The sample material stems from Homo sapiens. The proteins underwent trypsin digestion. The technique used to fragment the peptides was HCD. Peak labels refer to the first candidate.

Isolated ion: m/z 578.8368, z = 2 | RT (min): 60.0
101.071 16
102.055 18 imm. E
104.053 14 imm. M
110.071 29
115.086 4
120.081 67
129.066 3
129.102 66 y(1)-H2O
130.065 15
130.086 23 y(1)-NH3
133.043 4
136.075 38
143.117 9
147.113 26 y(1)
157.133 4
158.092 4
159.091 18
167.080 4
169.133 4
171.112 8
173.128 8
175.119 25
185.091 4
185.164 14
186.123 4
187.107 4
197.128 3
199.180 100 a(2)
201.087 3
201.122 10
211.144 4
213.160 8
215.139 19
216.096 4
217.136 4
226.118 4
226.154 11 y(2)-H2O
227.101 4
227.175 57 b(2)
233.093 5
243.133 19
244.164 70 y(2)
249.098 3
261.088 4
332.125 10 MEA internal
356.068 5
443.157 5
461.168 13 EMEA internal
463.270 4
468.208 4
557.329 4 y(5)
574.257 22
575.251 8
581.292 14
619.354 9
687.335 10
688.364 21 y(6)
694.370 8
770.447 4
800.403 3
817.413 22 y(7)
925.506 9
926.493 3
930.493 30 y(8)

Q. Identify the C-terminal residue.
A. Lysine [K].

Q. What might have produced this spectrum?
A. LLLEMEAIPK
Conf.: 99%